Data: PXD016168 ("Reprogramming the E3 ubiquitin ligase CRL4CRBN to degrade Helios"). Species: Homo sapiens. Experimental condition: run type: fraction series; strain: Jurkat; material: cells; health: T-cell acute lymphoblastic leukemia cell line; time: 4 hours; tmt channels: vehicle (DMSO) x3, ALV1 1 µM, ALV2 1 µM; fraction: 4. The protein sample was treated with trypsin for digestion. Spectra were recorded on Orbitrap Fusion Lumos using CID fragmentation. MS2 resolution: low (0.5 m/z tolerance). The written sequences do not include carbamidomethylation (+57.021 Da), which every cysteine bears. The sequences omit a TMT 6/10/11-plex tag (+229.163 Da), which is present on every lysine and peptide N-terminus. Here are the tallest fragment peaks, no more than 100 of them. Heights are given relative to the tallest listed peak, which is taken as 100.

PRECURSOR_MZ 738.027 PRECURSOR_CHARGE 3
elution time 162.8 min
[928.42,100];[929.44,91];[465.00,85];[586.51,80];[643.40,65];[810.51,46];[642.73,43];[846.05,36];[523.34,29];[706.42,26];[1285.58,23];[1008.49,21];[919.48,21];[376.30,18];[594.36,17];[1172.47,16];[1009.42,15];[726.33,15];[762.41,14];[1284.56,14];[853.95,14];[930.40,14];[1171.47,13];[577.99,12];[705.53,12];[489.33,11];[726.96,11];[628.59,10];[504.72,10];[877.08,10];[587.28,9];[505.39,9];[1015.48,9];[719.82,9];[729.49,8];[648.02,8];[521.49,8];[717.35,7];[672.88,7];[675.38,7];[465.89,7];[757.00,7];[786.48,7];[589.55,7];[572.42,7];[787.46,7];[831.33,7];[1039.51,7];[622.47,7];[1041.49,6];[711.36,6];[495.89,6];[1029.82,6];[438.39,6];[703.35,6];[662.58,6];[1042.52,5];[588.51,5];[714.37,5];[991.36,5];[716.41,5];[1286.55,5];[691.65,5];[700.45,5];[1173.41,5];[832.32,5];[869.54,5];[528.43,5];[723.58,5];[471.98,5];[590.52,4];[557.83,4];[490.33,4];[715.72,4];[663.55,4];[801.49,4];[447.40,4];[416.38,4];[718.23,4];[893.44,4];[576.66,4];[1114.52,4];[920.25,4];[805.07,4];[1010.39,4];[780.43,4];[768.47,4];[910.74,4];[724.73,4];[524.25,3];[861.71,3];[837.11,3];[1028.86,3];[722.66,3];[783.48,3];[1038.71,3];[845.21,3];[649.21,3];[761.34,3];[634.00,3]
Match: TMCGTLDYLPPEMIEGR
Certainty: 90%
Also possible: none in contention
Calculated mass: 2211.0577 Da | Explained intensity: 33% | Backbone bonds with an ion: 6 of 16 | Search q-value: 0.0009 | Neutral mass: 2211.059 Da | Residues the ladder does not order: T1-T5, P11-R17
Fragment annotation: {"465.00": "y8++", "504.72": "b7++", "586.51": "b8++", "642.73": "b9++", "762.41": "b5-H2O", "780.43": "b5", "831.33": "y7", "893.44": "b6", "928.42": "y8", "1008.49": "b7", "1009.42": "b7 isotope", "1041.49": "y9", "1171.47": "b8", "1284.56": "b9"}